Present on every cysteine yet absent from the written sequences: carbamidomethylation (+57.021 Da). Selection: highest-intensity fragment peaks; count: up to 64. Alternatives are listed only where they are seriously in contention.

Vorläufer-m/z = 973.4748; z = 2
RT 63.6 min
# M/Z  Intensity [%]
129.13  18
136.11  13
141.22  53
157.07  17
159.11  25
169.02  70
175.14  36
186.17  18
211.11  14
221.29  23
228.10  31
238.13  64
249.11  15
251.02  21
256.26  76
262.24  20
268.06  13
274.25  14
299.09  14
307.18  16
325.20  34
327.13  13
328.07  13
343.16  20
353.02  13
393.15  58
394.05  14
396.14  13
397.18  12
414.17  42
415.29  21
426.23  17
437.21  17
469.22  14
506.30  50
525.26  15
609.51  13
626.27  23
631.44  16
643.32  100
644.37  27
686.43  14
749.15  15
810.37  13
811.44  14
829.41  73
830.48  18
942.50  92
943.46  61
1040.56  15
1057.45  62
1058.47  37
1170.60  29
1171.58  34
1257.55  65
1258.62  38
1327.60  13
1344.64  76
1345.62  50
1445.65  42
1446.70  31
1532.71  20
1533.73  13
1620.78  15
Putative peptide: ASPASSTSSLDLWHLSMR - 0.99
PTMs: none | Elemental formula: C83H132N24O28S | Calculated monoisotopic mass: 1944.9364 Da | Error: -0.7 ppm | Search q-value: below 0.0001 | Protein: Protein Shroom1 (SHROOM1, Q2M3G4) | Species: Homo sapiens
Identified fragments: 175.14 is y1, 393.15 is y3, 506.30 is y4, 643.32 is y5, 829.41 is y6, 942.50 is y7, 1057.45 is y8, 1170.60 is y9, 1257.55 is y10, 1344.64 is y11, 1445.65 is y12, 1532.71 is y13, 810.37 is y14++, 256.26 is b3, 327.13 is b4, 414.17 is b5, 157.07 is y1-H2O, 626.27 is y5-NH3, 811.44 is y6-H2O, 1040.56 is y8-NH3, 1327.60 is y11-NH3, 238.13 is b3-H2O, 396.14 is b5-H2O, 228.10 is a3, 299.09 is a4, 394.05 is y3 iso1, 644.37 is y5 iso1, 830.48 is y6 iso1, 943.46 is y7 iso1, 1058.47 is y8 iso1, 1258.62 is y10 iso1, 1345.62 is y11 iso1, 1446.70 is y12 iso1, 1533.73 is y13 iso1

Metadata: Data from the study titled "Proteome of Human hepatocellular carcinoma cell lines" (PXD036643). The sample under study is from Homo sapiens. Proteomic profiling of nine commonly used hepatocellular carcinoma cell lines, with each cell line's digest fractionated by high-pH reversed-phase chromatography into six fractions and analysed by data-dependent LC-MS/MS. The aim is a proteome overview of the cell lines and a spectral library for DIA quantification. The runs here are the six fractions of one replicate of the HCCLM3 cell line. Cells lysed in T-PER with sonication, FASP trypsin digestion, high-pH reversed-phase tip fractionation into six fractions; nanoLC C18 80-min gradient on Orbitrap Fusion Lumos, DDA with HCD and ion-trap MS2. Sample conditions: run type: fraction series; strain: HCCLM3; material: cultured cells; health: hepatocellular carcinoma; medium: DMEM with 10% fetal bovine serum; extract: whole-cell lysate tryptic peptides, high-pH reversed-phase fractionated; fraction: 6. The enzyme used for digestion was trypsin. Fragmentation | HCD. Expect fragment mass errors of up to 0.5 m/z.